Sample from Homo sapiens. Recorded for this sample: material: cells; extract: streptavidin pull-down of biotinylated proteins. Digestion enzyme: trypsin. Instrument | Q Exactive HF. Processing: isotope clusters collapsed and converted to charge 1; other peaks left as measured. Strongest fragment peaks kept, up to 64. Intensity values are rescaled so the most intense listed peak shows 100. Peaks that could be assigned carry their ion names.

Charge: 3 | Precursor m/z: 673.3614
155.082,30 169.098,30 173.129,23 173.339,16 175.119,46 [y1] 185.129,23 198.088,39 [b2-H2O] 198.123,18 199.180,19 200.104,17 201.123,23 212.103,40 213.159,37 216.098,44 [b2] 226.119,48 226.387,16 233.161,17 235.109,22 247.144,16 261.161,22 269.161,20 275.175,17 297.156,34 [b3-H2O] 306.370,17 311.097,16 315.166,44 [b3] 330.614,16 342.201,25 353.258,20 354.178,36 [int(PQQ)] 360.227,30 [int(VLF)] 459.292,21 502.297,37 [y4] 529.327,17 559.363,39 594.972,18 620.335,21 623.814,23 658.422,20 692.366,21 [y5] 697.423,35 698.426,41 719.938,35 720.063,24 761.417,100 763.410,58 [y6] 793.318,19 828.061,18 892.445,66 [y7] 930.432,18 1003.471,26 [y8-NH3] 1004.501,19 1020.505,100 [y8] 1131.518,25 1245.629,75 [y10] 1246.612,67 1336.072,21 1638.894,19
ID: NTVVLFVPQQEAW[Trp->Kynurenin]VVER
Assignment confidence: fairly high
Lower-ranked matches: none
Theoretical neutral mass: 2017.0633 Da; Mass error: -0.4 ppm; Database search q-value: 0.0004; Protein's organism: Homo sapiens; Neutral mass: 2017.062 Da; Order not fixed by the main ion series: N1-T2, V4-V7, P8-Q9, V14-E16